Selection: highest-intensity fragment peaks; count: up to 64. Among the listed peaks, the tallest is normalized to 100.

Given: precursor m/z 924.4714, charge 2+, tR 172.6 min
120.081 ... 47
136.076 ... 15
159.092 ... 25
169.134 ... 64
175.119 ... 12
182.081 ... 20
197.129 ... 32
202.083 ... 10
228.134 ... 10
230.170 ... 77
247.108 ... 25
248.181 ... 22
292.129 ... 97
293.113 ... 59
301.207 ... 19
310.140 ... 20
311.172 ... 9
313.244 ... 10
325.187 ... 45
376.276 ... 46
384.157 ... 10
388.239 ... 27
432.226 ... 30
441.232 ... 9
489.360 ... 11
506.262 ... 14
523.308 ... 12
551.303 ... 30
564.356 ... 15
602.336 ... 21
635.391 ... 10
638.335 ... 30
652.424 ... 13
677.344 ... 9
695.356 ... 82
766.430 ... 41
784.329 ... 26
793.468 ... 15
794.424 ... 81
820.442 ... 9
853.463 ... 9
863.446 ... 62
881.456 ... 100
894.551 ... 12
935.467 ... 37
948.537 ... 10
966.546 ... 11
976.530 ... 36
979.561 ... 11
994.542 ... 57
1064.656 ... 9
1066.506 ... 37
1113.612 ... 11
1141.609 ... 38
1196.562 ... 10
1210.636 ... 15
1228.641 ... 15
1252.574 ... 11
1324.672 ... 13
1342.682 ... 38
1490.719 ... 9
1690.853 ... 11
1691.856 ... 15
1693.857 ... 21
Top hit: [TMT6plex]-ASYSGVSLFSNPVQY
Est. probability: 99%
Formula: C82[13C]4H127N18[15N]O26; Explained intensity: 71%; Cleavages seen: 13 of 14; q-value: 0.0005; Taxon: Homo sapiens; Precursor neutral mass: 1846.928 Da; Cleavage: one end was not made by the enzyme
Peak labels: 120.081 imm F | 136.076 imm Y | 169.134 internal PV-CO | 182.081 y1 | 197.129 internal PV | 202.083 internal SN | 228.134 internal VQ | 230.170 whole tag | 292.129 y2-H2O | 293.113 y2-NH3 | 301.207 b1 | 310.140 y2 | 311.172 internal NPV | 325.187 internal PVQ | 388.239 b2 | 506.262 y4 | 523.308 a3 | 551.303 b3 | 638.335 b4 | 677.344 b5-H2O | 695.356 b5 | 766.430 a6 | 794.424 b6 | 853.463 a7 | 863.446 b7-H2O | 881.456 b7 | 966.546 a8 | 976.530 b8-H2O | 994.542 b8 | 1113.612 a9 | 1141.609 b9 | 1210.636 b10-H2O | 1228.641 b10 | 1324.672 b11-H2O | 1342.682 b11

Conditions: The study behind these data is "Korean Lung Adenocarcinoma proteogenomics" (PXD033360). Origin (species): Homo sapiens. Digestion protease: trypsin. Instrument: Q Exactive, HCD.